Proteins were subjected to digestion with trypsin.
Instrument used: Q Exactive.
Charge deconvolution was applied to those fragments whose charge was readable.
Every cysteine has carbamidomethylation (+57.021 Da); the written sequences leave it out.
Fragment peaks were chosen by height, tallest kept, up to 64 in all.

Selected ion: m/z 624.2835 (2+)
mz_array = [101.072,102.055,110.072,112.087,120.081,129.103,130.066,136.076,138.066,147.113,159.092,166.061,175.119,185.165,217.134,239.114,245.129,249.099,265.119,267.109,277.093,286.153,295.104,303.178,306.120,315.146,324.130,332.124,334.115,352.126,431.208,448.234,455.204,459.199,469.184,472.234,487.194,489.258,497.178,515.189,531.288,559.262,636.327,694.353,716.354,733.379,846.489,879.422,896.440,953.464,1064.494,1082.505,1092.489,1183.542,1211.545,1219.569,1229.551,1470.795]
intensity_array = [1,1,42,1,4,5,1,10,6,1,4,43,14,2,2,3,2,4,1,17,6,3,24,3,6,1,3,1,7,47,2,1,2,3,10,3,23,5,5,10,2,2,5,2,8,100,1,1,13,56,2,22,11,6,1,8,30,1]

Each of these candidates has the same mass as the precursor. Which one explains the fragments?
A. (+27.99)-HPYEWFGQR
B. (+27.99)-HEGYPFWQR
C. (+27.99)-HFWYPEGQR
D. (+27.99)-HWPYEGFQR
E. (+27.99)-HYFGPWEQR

(+27.99)-HEGYPFWQR, labeled B. Count the b and y ions that match: 4 for A, 12 for B, 5 for C, 5 for D and 5 for E.

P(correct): 90%
Peak assignments: {"101.07": "Imm-Q", "102.06": "Imm-E", "110.07": "Imm-H", "112.09": "Imm-R-NH3", "120.08": "Imm-F", "136.08": "Imm-Y", "138.07": "a1", "159.09": "Imm-W", "166.06": "b1", "175.12": "y1", "217.13": "internal PF-CO", "245.13": "internal PF", "267.11": "a2", "277.09": "b2-H2O", "286.15": "y2-NH3", "295.10": "b2", "303.18": "y2", "315.15": "internal WQ", "324.13": "a3", "334.12": "b3-H2O", "352.13": "b3", "431.21": "internal PFW", "472.23": "y3-NH3", "487.19": "a4", "489.26": "y3", "497.18": "b4-H2O", "515.19": "b4", "636.33": "y4", "716.35": "y5-NH3", "733.38": "y5", "879.42": "y6-NH3", "896.44": "y6", "953.46": "y7", "1064.49": "y8-H2O", "1082.51": "y8"}